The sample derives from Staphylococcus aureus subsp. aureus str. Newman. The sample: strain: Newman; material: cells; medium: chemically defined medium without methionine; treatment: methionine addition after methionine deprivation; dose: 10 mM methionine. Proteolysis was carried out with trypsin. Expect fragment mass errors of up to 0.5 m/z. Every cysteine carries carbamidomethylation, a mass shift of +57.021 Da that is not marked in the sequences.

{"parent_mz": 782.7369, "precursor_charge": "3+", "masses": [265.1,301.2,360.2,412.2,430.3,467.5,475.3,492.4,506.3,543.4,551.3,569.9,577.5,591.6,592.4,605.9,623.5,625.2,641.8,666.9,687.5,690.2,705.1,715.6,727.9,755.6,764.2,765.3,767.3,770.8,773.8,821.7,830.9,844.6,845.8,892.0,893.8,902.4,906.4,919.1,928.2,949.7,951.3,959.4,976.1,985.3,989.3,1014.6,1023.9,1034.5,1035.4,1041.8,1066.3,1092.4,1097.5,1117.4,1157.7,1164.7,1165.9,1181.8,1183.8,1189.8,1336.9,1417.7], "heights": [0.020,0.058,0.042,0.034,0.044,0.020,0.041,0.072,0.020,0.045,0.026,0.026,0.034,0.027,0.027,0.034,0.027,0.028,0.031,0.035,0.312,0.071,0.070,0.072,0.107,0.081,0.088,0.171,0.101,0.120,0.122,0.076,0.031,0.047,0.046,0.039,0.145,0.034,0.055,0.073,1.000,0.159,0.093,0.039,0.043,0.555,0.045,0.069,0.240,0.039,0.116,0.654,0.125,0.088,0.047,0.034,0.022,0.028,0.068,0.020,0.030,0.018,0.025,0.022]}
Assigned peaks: 265.1 b2, 301.2 y3, 430.3 y4, 492.4 b4, 543.4 y5, 591.6 b11^2, 687.5 y7, 755.6 b7-H2O, 773.8 b7, 830.9 b15^2, 893.8 b17-H2O^2, 928.2 y18^2, 949.7 y9, 959.4 b18^2, 985.3 y19^2, 1023.9 b19^2, 1041.8 y20^2, 1092.4 y21^2, 1165.9 y11, 1181.8 b11
Possible sequences:
  YTINPAITHGISEYVGSIEPGK: secure
Mods: none
Matched intensity: 62%
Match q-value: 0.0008
Taxon: Staphylococcus aureus
Residues the ladder does not order: P5-I7, T8-I11, S12-E13, Y14-V15, G16-S17, P20-K22